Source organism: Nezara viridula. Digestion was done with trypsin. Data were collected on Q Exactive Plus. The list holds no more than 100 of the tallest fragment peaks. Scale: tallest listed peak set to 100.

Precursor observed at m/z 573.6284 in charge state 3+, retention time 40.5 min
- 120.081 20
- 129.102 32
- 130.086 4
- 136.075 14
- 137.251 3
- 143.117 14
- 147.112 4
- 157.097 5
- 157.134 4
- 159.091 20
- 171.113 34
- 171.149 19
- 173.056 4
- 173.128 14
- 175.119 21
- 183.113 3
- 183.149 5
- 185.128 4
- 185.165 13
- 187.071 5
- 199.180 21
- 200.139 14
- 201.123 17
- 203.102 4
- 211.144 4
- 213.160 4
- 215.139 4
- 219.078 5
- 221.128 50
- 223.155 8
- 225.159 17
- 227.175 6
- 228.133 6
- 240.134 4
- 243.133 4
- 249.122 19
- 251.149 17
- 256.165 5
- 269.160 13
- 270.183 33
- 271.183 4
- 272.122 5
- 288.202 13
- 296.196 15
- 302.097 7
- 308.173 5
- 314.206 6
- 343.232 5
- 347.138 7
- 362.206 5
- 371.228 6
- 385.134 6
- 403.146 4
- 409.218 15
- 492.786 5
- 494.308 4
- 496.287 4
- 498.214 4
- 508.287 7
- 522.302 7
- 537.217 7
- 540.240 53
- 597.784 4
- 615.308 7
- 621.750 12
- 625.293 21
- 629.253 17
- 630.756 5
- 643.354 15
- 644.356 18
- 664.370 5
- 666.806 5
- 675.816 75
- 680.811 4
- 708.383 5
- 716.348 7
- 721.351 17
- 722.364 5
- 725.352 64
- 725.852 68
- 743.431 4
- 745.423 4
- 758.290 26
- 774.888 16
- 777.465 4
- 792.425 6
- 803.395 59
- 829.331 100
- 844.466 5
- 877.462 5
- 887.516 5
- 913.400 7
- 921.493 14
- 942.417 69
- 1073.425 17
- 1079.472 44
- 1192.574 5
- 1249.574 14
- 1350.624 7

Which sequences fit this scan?
LGVVTGLHLAEMC(+57.02)YR
Certainty: 99%

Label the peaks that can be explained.
ion	m/z
internal-GV-CO	129.102
imm Y	136.075
a2	143.117
internal-GV	157.097
internal-LA-CO	157.134
b2	171.113
internal-VT-CO	173.128
y1	175.119
internal-VT-H2O	183.113
internal-LA	185.128
internal-VT	201.123
internal-LH-CO	223.155
internal-LH	251.149
internal-GVV	256.165
b3	270.183
internal-GLH	308.173
internal-VTGL	371.228
internal-TGLH	409.218
y3	498.214
y8(2+)	540.240
y10(2+)	625.293
y4	629.253
y11-H2O(2+)	666.806
y11(2+)	675.816
y12-H2O(2+)	716.348
y12(2+)	725.352
y12(2+)+i	725.852
y5	758.290
y13(2+)	774.888
b8	777.465
y14(2+)	803.395
y6	829.331
y7	942.417
y8	1079.472
y10	1249.574
y11	1350.624

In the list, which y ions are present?
y1, y3, y4, y5, y6, y7, y8, y10, y11, y12, y13 and y14.

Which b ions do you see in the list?
b2, b3 and b8.

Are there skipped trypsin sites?
Missed cleavages: none.

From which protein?
Protein Malvolio (NEZAVI_LOCUS3472, A0A9P0H0A9), residues 112 to 126.